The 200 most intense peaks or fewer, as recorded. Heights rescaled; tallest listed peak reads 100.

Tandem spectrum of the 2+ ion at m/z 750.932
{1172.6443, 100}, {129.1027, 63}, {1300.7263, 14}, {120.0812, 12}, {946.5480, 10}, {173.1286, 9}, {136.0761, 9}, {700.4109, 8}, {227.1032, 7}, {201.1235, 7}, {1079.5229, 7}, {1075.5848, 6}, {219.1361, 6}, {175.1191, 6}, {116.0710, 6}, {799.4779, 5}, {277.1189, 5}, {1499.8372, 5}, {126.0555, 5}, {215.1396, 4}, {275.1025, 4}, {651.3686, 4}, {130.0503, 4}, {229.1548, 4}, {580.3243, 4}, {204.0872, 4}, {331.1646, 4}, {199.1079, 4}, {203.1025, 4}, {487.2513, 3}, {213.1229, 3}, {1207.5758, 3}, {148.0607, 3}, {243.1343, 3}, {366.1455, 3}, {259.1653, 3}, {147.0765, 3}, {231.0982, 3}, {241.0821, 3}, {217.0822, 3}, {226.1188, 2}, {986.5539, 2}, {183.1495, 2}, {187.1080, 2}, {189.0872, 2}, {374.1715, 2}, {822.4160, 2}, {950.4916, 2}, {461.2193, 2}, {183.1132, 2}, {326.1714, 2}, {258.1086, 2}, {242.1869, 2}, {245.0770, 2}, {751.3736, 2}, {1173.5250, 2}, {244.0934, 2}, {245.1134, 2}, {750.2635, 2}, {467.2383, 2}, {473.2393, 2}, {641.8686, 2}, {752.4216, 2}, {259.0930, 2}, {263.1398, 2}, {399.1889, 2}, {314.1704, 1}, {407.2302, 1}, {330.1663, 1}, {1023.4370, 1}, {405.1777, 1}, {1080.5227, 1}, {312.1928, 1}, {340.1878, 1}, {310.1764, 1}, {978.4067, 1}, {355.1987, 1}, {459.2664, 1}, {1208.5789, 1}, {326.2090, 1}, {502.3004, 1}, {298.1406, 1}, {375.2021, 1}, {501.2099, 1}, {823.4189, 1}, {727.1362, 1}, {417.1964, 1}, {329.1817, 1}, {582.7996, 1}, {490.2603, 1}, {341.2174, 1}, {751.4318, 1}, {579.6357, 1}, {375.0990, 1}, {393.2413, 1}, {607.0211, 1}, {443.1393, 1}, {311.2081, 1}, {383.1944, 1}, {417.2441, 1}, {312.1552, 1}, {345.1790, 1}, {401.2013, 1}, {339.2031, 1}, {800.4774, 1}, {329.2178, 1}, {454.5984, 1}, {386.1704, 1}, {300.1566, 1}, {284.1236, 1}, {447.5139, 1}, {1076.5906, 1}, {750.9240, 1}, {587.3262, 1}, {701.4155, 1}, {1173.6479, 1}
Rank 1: SLKPEFVQIVNAR
Confidence: very strong, 99%
Modified residues: none; Molecular formula: C68H113N19O19; Theoretical neutral mass: 1499.8460 Da; Cleavages seen: 8 of 12; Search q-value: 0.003; Observed mass: 1499.849 Da
Matched peaks:
120.0812 → F immonium
173.1286 → a(2)
175.1191 → y(1)
183.1132 → b(2)-H2O
199.1079 → PE-CO internal
201.1235 → b(2)
227.1032 → PE internal
242.1869 → LK internal
277.1189 → EF internal
311.2081 → b(3)-H2O
312.1928 → b(3)-NH3
329.2178 → b(3)
341.2174 → VQI internal
355.1987 → KPE internal
374.1715 → PEF internal
375.2021 → FVQ internal
459.2664 → y(4)
473.2393 → PEFV internal
641.8686 → y(11)-H2O 2+
700.4109 → y(6)
701.4155 → y(6) iso1
799.4779 → y(7)
800.4774 → y(7) iso1
946.5480 → y(8)
1075.5848 → y(9)
1076.5906 → y(9) iso1
1172.6443 → y(10)
1173.6479 → y(10) iso1
1300.7263 → y(11)

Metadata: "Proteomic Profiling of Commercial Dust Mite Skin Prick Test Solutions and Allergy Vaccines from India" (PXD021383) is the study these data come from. Conditions of this sample: extract: tryptic digest. Proteolysis was carried out with trypsin. Data acquired on Q Exactive.